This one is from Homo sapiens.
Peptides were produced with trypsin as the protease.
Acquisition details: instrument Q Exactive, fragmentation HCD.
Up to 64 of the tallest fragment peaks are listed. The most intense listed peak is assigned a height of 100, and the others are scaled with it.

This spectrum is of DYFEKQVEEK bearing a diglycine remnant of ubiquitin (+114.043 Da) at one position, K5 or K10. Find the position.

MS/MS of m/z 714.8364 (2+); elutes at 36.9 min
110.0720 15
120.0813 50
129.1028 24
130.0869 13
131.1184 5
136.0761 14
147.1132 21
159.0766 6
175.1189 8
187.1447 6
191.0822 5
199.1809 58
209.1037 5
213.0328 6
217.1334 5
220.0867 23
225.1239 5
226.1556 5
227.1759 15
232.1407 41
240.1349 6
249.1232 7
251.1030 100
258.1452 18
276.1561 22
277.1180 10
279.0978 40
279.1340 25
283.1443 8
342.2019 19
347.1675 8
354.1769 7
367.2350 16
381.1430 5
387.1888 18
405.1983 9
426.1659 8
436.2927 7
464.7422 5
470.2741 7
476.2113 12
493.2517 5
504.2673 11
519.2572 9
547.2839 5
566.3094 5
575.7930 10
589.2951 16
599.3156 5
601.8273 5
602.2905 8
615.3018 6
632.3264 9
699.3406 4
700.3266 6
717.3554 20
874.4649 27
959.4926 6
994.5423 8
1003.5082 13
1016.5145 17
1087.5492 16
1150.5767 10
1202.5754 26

The site is K5: DYFEK(+114.04)QVEEK. The site that agrees with y1 at 147.1132, y2 at 276.1561 and y4 at 504.2673 is K5 and not K10.

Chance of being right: 0.99
Fragment annotation: {"y1": 147.1132, "y2": 276.1561, "y3": 405.1983, "y4": 504.2673, "y5": 632.3264, "y6": 874.4649, "y7": 1003.5082, "y8": 1150.5767, "y8^2+": 575.7930, "b2": 279.0978, "b3": 426.1659, "y1-18": 129.1028, "y1-17": 130.0869, "y2-18": 258.1452, "y3-18": 387.1888, "y5-17": 615.3018, "y7-18^2+": 493.2517, "a2": 251.1030, "FE-28 internal": 249.1232, "FE internal": 277.1180, "K(+114.04)QV internal": 470.2741, "FEK(+114.04) internal": 519.2572, "EK(+114.04)QV internal": 599.3156, "imm. F": 120.0813, "imm. Y": 136.0761}